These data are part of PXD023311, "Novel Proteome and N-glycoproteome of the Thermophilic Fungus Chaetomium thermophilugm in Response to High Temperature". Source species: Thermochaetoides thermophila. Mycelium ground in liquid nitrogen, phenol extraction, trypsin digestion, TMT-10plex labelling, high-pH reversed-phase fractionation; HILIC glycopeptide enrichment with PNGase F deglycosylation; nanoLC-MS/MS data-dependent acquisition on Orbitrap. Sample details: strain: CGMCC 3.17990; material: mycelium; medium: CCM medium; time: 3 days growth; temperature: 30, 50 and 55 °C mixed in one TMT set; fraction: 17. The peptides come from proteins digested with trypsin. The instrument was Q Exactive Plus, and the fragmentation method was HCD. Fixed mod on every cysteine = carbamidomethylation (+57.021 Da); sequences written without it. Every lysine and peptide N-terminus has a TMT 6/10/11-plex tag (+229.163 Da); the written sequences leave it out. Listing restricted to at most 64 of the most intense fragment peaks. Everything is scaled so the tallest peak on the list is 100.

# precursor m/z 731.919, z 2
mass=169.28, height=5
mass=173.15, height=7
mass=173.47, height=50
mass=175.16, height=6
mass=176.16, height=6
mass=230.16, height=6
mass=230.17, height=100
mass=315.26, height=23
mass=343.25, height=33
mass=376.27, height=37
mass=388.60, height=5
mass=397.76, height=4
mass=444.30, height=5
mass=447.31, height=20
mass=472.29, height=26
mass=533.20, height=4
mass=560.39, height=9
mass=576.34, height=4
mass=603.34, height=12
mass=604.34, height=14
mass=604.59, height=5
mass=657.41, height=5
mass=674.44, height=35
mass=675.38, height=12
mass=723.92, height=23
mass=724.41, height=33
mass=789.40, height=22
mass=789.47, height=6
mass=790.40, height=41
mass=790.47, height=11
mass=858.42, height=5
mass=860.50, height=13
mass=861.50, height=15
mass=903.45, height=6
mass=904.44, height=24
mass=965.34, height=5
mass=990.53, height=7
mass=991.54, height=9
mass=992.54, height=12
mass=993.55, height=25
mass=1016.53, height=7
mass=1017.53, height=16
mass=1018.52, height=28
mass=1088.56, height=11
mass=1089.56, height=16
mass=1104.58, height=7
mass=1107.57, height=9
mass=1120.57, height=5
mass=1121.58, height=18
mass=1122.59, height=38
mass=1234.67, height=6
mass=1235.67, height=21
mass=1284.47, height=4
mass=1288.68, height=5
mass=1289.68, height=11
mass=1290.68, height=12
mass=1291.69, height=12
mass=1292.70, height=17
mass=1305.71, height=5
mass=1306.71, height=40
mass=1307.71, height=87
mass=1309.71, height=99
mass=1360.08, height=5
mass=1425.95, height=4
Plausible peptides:
  IEMADNLAK - 0.99
Modified residues: only the fixed ones
Calculated mass: 1461.8267 Da
Share of listed intensity explained: 32%
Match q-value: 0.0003
Organism: Chaetomium thermophilum
Observed mass: 1461.823 Da
Residues the ladder does not order: none
Identified fragments:
mass=169.28, height=5 [none]
mass=173.15, height=7 [none]
mass=173.47, height=50 [none]
mass=175.16, height=6 [none]
mass=176.16, height=6 [none]
mass=230.16, height=6 [none]
mass=230.17, height=100 [tag ion]
mass=315.26, height=23 [a_1]
mass=343.25, height=33 [b_1]
mass=376.27, height=37 [y_1]
mass=388.60, height=5 [none]
mass=397.76, height=4 [none]
mass=444.30, height=5 [a_2]
mass=447.31, height=20 [y_2]
mass=472.29, height=26 [b_2]
mass=533.20, height=4 [none]
mass=560.39, height=9 [y_3]
mass=576.34, height=4 [none]
mass=603.34, height=12 [b_3]
mass=604.34, height=14 [none]
mass=604.59, height=5 [none]
mass=657.41, height=5 [y_4-NH3]
mass=674.44, height=35 [y_4]
mass=675.38, height=12 [none]
mass=723.92, height=23 [none]
mass=724.41, height=33 [none]
mass=789.40, height=22 [b_5]
mass=789.47, height=6 [y_5]
mass=790.40, height=41 [none]
mass=790.47, height=11 [none]
mass=858.42, height=5 [none]
mass=860.50, height=13 [y_6]
mass=861.50, height=15 [none]
mass=903.45, height=6 [b_6]
mass=904.44, height=24 [none]
mass=965.34, height=5 [none]
mass=990.53, height=7 [none]
mass=991.54, height=9 [y_7]
mass=992.54, height=12 [none]
mass=993.55, height=25 [none]
mass=1016.53, height=7 [b_7]
mass=1017.53, height=16 [none]
mass=1018.52, height=28 [none]
mass=1088.56, height=11 [none]
mass=1089.56, height=16 [none]
mass=1104.58, height=7 [none]
mass=1107.57, height=9 [none]
mass=1120.57, height=5 [y_8]
mass=1121.58, height=18 [none]
mass=1122.59, height=38 [none]
mass=1234.67, height=6 [none]
mass=1235.67, height=21 [none]
mass=1284.47, height=4 [none]
mass=1288.68, height=5 [none]
mass=1289.68, height=11 [none]
mass=1290.68, height=12 [none]
mass=1291.69, height=12 [none]
mass=1292.70, height=17 [none]
mass=1305.71, height=5 [none]
mass=1306.71, height=40 [none]
mass=1307.71, height=87 [none]
mass=1309.71, height=99 [none]
mass=1360.08, height=5 [none]
mass=1425.95, height=4 [none]